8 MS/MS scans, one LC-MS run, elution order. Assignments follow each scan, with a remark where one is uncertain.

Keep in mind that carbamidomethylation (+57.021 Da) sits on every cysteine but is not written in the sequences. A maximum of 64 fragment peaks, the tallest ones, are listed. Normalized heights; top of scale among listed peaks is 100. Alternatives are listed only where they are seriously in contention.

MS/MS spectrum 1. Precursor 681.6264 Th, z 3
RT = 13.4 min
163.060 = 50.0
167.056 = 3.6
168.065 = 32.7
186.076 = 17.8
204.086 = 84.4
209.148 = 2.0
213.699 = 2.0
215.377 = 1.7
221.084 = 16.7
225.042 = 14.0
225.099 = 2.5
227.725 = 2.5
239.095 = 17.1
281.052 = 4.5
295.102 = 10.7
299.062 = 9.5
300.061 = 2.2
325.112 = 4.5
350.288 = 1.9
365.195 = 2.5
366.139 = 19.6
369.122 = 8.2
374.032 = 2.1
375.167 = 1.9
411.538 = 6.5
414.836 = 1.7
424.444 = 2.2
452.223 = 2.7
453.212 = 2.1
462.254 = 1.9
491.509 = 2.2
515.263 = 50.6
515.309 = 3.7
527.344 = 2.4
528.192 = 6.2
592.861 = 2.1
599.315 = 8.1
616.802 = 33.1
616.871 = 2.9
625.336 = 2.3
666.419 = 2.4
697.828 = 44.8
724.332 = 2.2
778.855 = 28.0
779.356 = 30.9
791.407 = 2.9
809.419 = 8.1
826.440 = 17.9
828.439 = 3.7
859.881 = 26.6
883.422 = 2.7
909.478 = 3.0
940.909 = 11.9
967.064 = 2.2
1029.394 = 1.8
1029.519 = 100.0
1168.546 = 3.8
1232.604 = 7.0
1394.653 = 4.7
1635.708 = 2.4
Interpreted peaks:
m/z 462.25: y4+
m/z 599.32: y5+
m/z 365.20: b3+
m/z 452.22: b4+
m/z 168.07: HexNAc-2H2O oxonium
m/z 186.08: HexNAc-H2O oxonium
m/z 204.09: HexNAc oxonium
m/z 366.14: HexHexNAc oxonium
m/z 411.54: Y2+++
m/z 515.26: Y1++
m/z 528.19: Hex2HexNAc oxonium
m/z 616.80: Y2++
m/z 697.83: Y3++
m/z 778.86: Y4++
m/z 826.44: Y0+
m/z 859.88: Y5++
m/z 1029.52: Y1+
m/z 1232.60: Y2+
m/z 1394.65: Y3+
m/z 225.10: HS internal
m/z 453.21: HSLD internal
m/z 779.36: Y4++ iso1
Best candidate: LN(HexNAc2Hex5)HSLDK (90%)
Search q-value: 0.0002
Measured neutral mass: 2041.857 Da

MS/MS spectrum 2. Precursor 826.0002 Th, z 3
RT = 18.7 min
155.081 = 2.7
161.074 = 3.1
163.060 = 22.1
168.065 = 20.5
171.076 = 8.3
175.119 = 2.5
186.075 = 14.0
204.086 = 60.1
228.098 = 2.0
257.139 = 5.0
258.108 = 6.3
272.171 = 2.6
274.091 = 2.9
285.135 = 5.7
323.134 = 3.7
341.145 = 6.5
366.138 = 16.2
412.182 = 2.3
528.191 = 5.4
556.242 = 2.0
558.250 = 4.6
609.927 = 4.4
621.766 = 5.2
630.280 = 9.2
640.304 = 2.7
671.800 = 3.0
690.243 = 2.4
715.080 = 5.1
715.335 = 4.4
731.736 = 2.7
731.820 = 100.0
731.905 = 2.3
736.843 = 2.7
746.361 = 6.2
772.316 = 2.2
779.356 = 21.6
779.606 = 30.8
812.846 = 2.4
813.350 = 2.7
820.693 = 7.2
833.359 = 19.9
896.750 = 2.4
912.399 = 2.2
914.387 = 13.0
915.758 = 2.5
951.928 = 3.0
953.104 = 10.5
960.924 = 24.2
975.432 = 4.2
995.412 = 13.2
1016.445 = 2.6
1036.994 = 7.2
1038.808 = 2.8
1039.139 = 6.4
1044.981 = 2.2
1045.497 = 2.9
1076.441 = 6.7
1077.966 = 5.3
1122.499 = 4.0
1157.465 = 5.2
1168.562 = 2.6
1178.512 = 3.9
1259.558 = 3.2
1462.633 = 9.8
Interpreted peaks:
m/z 175.12: y1+
m/z 272.17: y2+
m/z 746.36: y7+
m/z 975.43: y9+
m/z 1122.50: y10+
m/z 285.14: b2+
m/z 257.14: a2+
m/z 168.07: HexNAc-2H2O oxonium
m/z 186.08: HexNAc-H2O oxonium
m/z 204.09: HexNAc oxonium
m/z 366.14: HexHexNAc oxonium
m/z 528.19: Hex2HexNAc oxonium
m/z 609.93: Y3+++
m/z 630.28: Y0++
m/z 731.82: Y1++
m/z 833.36: Y2++
m/z 914.39: Y3++
m/z 995.41: Y4++
m/z 1076.44: Y5++
m/z 1259.56: Y0+
m/z 1462.63: Y1+
Best candidate: HFN(HexNAc2Hex5)DSGACVPR (90%)
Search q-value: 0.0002
Measured neutral mass: 2474.979 Da

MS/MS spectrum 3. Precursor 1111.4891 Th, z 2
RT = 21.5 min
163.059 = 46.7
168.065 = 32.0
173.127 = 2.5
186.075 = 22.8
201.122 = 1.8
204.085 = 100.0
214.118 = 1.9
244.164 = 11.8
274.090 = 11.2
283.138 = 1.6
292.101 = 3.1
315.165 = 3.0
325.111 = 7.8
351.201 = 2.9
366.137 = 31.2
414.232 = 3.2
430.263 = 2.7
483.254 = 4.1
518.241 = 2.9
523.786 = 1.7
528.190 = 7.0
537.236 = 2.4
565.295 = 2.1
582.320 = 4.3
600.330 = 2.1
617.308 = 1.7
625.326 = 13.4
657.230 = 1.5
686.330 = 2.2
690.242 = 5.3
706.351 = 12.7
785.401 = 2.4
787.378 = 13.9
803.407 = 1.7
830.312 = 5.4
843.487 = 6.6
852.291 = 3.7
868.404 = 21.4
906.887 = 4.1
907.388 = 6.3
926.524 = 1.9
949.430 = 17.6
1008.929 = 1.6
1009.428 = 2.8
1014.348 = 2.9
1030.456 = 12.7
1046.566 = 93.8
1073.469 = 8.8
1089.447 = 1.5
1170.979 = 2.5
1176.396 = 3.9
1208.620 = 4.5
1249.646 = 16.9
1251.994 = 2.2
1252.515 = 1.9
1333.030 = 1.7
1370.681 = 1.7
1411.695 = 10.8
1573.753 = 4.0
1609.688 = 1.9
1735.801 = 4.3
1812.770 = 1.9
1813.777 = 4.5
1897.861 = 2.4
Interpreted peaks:
m/z 244.16: y2+
m/z 430.26: y4+
m/z 201.12: b2+
m/z 315.17: b3+
m/z 414.23: b4+
m/z 600.33: b6+
m/z 483.25: b5-H2O+
m/z 582.32: b6-H2O+
m/z 173.13: a2+
m/z 168.07: HexNAc-2H2O oxonium
m/z 186.08: HexNAc-H2O oxonium
m/z 204.09: HexNAc oxonium
m/z 366.14: HexHexNAc oxonium
m/z 523.79: Y1++
m/z 528.19: Hex2HexNAc oxonium
m/z 625.33: Y2++
m/z 706.35: Y3++
m/z 787.38: Y4++
m/z 843.49: Y0+
m/z 868.40: Y5++
m/z 1046.57: Y1+
m/z 1249.65: Y2+
m/z 1411.70: Y3+
m/z 1573.75: Y4+
m/z 1735.80: Y5+
m/z 214.12: VN internal
Best candidate: TVNVSVPK with an N-glycan of about 1378 Da, composition not settled (90%)
Measured neutral mass: 2220.964 Da

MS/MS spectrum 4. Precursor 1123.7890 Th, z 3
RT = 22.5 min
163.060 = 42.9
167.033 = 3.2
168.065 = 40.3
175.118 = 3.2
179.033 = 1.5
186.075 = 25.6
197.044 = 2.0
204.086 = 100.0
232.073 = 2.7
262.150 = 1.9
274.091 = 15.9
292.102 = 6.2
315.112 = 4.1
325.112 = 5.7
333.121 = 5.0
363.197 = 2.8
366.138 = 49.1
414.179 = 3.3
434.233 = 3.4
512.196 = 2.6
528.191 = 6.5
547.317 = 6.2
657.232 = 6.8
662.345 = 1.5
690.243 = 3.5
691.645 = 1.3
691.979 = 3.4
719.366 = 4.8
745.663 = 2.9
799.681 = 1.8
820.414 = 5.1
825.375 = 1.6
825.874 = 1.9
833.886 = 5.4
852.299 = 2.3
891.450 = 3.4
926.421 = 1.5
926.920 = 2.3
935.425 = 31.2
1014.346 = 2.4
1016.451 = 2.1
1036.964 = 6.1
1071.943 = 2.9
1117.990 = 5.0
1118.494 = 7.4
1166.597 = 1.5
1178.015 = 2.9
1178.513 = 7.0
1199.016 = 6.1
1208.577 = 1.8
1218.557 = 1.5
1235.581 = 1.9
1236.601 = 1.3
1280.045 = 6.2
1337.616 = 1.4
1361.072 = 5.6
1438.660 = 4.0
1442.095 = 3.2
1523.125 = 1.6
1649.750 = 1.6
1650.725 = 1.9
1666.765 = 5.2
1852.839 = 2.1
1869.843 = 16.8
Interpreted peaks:
m/z 175.12: y1+
m/z 262.15: y2+
m/z 363.20: y3+
m/z 434.23: y4+
m/z 547.32: y5+
m/z 662.35: y6+
m/z 719.37: y7+
m/z 820.41: y8+
m/z 891.45: y9+
m/z 1235.58: y12+
m/z 232.07: b2+
m/z 333.12: b3+
m/z 1218.56: y12-NH3+
m/z 315.11: b3-H2O+
m/z 414.18: b4-H2O+
m/z 168.07: HexNAc-2H2O oxonium
m/z 186.08: HexNAc-H2O oxonium
m/z 204.09: HexNAc oxonium
m/z 366.14: HexHexNAc oxonium
m/z 528.19: Hex2HexNAc oxonium
m/z 691.65: Y2+++
m/z 745.66: Y3+++
m/z 799.68: Y4+++
m/z 833.89: Y0++
m/z 935.43: Y1++
m/z 1036.96: Y2++
m/z 1117.99: Y3++
m/z 1199.02: Y4++
m/z 1280.05: Y5++
m/z 1666.77: Y0+
m/z 1869.84: Y1+
m/z 1118.49: Y3++ iso1
Best candidate: CATVTENATGDLATSR with an N-glycan of about 1703 Da, composition not settled (90%)
Measured neutral mass: 3368.345 Da

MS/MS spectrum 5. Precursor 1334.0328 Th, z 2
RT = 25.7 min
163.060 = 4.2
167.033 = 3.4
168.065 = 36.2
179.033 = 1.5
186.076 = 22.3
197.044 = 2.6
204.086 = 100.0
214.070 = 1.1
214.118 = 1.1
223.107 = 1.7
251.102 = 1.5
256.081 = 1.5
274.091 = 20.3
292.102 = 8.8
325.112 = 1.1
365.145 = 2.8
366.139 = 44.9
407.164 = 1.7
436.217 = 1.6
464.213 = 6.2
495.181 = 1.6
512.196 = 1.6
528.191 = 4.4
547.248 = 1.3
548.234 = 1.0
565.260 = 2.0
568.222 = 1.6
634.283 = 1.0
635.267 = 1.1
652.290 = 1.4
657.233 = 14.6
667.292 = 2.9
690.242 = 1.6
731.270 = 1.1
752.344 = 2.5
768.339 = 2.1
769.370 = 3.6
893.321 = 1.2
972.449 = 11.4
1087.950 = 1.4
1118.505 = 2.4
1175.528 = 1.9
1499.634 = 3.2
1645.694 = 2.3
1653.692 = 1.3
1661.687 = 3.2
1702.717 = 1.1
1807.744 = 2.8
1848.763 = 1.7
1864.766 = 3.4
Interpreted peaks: none made
Best candidate: unassigned
Measured neutral mass: 2666.051 Da

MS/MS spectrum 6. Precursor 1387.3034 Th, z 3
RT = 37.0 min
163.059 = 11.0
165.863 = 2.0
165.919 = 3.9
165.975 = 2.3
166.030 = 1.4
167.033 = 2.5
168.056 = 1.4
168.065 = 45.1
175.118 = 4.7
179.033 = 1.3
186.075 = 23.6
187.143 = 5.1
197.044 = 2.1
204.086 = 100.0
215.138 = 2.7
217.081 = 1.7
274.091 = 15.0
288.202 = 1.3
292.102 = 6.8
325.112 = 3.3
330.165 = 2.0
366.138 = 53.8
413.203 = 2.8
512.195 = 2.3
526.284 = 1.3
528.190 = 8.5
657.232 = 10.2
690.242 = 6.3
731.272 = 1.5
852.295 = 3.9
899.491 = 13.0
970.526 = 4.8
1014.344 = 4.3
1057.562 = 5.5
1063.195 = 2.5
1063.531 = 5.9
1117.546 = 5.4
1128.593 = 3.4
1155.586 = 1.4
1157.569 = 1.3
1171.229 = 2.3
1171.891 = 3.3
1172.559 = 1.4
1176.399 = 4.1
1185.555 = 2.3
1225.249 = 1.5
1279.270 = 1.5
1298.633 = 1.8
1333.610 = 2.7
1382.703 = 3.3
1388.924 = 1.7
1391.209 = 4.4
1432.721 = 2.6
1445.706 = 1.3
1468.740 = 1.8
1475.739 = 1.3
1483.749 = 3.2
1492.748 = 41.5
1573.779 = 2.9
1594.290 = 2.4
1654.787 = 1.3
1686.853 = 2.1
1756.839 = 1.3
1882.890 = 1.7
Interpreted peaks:
m/z 175.12: y1+
m/z 288.20: y2+
m/z 899.49: y8+
m/z 970.53: y9+
m/z 1057.56: y10+
m/z 1128.59: y11+
m/z 215.14: b2+
m/z 1185.56: b11+
m/z 1298.63: b12+
m/z 1468.74: b14+
m/z 413.20: b4-H2O+
m/z 526.28: b5-H2O+
m/z 187.14: a2+
m/z 168.07: HexNAc-2H2O oxonium
m/z 186.08: HexNAc-H2O oxonium
m/z 204.09: HexNAc oxonium
m/z 366.14: HexHexNAc oxonium
m/z 528.19: Hex2HexNAc oxonium
m/z 1063.20: Y2+++
m/z 1171.23: Y4+++
m/z 1225.25: Y5+++
m/z 1391.21: Y0++
m/z 1492.75: Y1++
m/z 1594.29: Y2++
m/z 217.08: SE internal
m/z 330.17: LSE internal
m/z 1063.53: Y2+++ iso1
Best candidate: TLSELMSQTGHLGLANASAPSGEQLLR with an N-glycan of about 1378 Da, composition not settled (90%)
Measured neutral mass: 4158.888 Da

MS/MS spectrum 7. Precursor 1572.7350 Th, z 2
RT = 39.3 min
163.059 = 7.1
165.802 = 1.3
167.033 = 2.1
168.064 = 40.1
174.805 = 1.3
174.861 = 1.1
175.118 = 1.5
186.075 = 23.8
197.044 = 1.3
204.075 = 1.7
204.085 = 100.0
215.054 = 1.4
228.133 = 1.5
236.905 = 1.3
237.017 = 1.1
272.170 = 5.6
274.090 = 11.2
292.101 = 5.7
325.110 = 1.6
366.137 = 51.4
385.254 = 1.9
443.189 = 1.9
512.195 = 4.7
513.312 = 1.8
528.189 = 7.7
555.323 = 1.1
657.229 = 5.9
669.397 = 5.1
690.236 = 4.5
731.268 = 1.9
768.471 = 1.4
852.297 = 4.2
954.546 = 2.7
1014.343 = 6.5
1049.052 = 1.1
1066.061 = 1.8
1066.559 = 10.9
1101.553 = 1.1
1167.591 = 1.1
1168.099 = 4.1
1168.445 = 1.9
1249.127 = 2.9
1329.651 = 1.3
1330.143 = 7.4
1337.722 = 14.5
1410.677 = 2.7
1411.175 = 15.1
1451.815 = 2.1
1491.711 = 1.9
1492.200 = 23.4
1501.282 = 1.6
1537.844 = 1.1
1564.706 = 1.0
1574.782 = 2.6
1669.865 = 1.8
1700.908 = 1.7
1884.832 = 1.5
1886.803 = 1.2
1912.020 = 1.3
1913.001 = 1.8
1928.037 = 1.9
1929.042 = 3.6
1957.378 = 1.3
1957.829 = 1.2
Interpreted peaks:
m/z 175.12: y1+
m/z 272.17: y2+
m/z 385.25: y3+
m/z 513.31: y4+
m/z 669.40: y6+
m/z 768.47: y7+
m/z 954.55: y8+
m/z 1337.72: y12+
m/z 1537.84: y14+
m/z 1700.91: y15+
m/z 228.13: b2+
m/z 168.06: HexNAc-2H2O oxonium
m/z 186.08: HexNAc-H2O oxonium
m/z 204.09: HexNAc oxonium
m/z 366.14: HexHexNAc oxonium
m/z 528.19: Hex2HexNAc oxonium
m/z 1066.06: Y1++
m/z 1167.59: Y2++
m/z 1329.65: Y4++
m/z 1410.68: Y5++
m/z 1928.04: Y0+
m/z 1929.04: Y0+ iso1
Best candidate: LNYSLPTGQWVGVQLPR carrying about 1216 Da of N-glycan of unsettled composition (90%)
Measured neutral mass: 3143.455 Da

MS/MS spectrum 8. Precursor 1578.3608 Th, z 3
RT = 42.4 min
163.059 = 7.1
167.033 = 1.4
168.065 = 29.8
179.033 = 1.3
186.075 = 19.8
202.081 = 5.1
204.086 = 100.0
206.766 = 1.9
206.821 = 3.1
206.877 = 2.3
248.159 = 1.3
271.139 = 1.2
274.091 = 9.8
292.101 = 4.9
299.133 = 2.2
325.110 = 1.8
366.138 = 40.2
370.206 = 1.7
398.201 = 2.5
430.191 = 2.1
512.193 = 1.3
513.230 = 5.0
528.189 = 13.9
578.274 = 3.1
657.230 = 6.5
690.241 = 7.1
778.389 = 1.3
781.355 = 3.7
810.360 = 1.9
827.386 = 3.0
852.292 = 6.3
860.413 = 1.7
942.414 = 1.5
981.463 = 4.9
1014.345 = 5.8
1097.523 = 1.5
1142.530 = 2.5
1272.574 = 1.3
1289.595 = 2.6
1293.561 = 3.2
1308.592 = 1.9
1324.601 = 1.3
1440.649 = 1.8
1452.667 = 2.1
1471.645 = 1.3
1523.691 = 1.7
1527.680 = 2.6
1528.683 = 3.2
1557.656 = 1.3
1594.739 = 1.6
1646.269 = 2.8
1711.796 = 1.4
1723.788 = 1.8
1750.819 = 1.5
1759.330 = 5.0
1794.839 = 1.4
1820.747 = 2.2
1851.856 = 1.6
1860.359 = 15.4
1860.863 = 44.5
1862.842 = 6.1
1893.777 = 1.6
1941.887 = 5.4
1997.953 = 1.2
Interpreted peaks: none made
Best candidate: no confident match
Measured neutral mass: 4732.061 Da

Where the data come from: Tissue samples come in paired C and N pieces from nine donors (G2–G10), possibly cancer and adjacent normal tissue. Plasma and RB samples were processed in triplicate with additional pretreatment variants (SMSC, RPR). Digestion: trypsin. Spectra were acquired by HCD fragmentation.